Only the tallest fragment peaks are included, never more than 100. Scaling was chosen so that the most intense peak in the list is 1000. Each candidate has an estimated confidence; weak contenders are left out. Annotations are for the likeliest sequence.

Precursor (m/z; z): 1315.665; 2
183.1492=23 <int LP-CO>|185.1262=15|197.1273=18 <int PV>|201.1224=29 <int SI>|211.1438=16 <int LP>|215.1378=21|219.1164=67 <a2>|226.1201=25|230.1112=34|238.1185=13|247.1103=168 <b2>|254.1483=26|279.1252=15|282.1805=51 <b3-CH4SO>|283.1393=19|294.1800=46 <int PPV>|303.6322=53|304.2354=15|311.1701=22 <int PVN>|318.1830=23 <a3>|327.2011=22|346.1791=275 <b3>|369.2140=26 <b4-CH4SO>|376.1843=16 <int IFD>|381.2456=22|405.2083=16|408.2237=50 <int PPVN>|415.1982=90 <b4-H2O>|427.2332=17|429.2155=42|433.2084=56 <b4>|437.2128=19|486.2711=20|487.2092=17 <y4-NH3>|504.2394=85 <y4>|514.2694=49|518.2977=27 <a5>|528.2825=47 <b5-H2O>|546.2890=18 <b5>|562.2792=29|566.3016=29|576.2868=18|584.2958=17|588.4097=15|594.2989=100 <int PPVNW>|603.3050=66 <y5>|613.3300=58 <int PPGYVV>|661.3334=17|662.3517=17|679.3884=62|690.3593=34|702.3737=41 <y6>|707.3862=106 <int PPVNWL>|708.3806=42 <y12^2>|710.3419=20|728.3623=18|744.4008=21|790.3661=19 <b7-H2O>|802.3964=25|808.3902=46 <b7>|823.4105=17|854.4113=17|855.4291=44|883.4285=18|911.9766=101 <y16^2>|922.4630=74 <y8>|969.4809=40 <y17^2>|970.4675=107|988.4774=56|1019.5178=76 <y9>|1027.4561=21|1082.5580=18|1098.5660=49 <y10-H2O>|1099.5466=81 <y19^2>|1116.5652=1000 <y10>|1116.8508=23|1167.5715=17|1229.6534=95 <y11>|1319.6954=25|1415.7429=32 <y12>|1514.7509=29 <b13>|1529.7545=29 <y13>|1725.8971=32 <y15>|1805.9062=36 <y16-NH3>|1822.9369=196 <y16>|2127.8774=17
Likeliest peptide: M[+15.9949]VVSIFDPPVNWLPPGYVVNQDK
Chance of being right: 0.99
Monoisotopic mass: 2629.3250 Da
Share of listed intensity explained: 75%
Bond coverage: 16 of 22
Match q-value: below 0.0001
Source protein: Endoribonuclease Dicer (DICER1, Q9UPY3)
Species: Homo sapiens
Observed mass: 2629.315 Da
Stretches of unproven order: M1-V2, P9-V10, G16-Y17, N20-K23

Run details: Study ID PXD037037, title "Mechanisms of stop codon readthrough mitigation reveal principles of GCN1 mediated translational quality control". The study covers Caenorhabditis elegans and Homo sapiens. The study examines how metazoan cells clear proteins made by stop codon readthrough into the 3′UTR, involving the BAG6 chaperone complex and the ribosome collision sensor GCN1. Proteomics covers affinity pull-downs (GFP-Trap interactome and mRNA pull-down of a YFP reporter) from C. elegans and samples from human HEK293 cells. The digest was prepared with trypsin. Instrument and fragmentation method: Q Exactive HF, HCD.